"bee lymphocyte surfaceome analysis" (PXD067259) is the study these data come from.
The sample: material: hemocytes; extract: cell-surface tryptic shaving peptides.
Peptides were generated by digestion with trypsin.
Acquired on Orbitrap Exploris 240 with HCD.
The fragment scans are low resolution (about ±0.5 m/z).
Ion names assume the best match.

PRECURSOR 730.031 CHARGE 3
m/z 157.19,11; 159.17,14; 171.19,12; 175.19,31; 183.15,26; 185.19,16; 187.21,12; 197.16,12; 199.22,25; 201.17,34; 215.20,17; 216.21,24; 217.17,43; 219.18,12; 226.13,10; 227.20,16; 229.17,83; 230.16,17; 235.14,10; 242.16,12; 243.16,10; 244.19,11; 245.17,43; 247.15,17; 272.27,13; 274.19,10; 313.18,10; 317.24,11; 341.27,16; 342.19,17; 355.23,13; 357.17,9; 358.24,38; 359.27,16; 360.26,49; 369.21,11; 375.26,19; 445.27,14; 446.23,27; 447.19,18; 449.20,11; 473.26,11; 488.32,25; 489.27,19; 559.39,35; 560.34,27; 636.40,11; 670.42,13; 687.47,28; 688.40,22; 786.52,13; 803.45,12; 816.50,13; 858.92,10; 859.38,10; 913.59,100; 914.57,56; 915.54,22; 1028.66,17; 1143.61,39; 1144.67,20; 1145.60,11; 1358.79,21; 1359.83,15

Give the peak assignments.
175.19 y1, 274.19 y2, 375.26 y3, 488.32 y4, 559.39 y5, 687.47 y6, 816.50 y7, 913.59 y8, 1028.66 y9, 1143.61 y10, 636.40 y11^2+, 1358.79 y12, 858.92 y15^2+, 229.17 b2, 360.26 b3, 473.26 b4, 157.19 y1-H2O, 358.24 y3-NH3, 670.42 y6-NH3, 342.19 b3-H2O, 201.17 a2, 445.27 a4, 914.57 y8 13C, 1144.67 y10 13C, 1359.83 y12 13C

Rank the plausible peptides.
LDMIDEISKDDPEQALTVR
Probability: 99%

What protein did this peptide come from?
1-Cys peroxiredoxin (551975, A0A7M6UVD3), residues 109 to 127.

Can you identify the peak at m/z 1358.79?
The ion y12 gives the peak at m/z 1358.79; it corresponds to the last 12 residues (SKDDPEQALTVR), charge 1+.

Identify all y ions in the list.
y1, y2, y3, y4, y5, y6, y7, y8, y9, y10, y11, y12 and y15.

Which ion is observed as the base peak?
The peak at m/z 913.59 is y8: the last 8 residues (PEQALTVR), charge 1+.